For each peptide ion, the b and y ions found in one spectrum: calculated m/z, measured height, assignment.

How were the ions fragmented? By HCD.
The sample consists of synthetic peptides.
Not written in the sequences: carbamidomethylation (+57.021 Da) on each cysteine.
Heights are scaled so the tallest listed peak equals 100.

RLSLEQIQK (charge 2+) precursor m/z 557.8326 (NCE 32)
727.410/100 = b6;
840.494/60 = b7;
599.351/54 = b5;
147.113/40 = y1;
968.552/31 = b8;
275.171/25 = y2;
470.309/18 = b4;
364.208/14 = b6^2;
300.179/11 = b5^2;
388.255/10 = y3;
420.751/5 = b7^2;
516.314/5 = y4;
270.192/3 = b2;
357.224/3 = b3;
645.357/2 = y5;
845.473/2 = y7;
958.557/2 = y8

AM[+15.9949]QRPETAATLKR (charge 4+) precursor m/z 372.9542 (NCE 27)
424.246/100 = y11^3;
517.346/78 = y4;
588.383/71 = y5;
416.298/57 = y3;
303.214/50 = y2;
473.258/41 = y12^3;
259.176/30 = y4^2;
659.420/30 = y6;
175.119/29 = y1;
294.695/24 = y5^2;
493.785/21 = y9^2;
381.560/18 = y10^3;
380.737/17 = y7^2;
760.468/14 = y7;
330.214/13 = y6^2;
208.653/11 = y3^2;
219.080/9 = b2;
252.123/9 = b4^2;
415.695/9 = b7^2;
329.526/8 = y9^3;
901.420/8 = b8;
571.836/7 = y10^2;
635.865/7 = y11^2;
830.383/6 = b7;
451.213/5 = b8^2;
445.259/4 = y8^2;
503.239/4 = b4;
889.510/4 = y8;
486.732/3 = b9^2;
254.161/2 = y7^3;
729.335/2 = b6

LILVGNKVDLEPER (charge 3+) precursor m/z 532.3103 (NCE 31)
684.878/100 = y12^2;
227.175/57 = b2;
628.336/48 = y11^2;
578.801/46 = y10^2;
401.214/28 = y3;
758.368/22 = y6;
857.436/18 = y7;
175.119/15 = y1;
340.259/13 = b3;
643.341/13 = y5;
741.420/11 = y13^2;
530.257/9 = y4;
493.269/8 = y8^2;
1156.596/6 = y10;
550.291/5 = y9^2;
985.531/3 = y8

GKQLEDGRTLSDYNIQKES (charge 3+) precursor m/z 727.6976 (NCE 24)
728.357/100 = b7;
998.485/12 = y17^2;
934.455/11 = y16^2;
186.124/8 = b2;
909.953/8 = b16^2;
755.878/7 = y13^2;
813.392/6 = y14^2;
877.913/6 = y15^2;
789.381/5 = b14^2;
363.187/4 = y3;
650.828/4 = b12^2;
718.373/4 = y6;
314.182/3 = b3;
671.336/3 = b6;
845.923/3 = b15^2;
974.000/3 = b17^2;
427.266/2 = b4;
491.246/2 = y4;
556.309/2 = b5;
235.092/1 = y2;
549.799/1 = b10^2;
881.436/1 = y7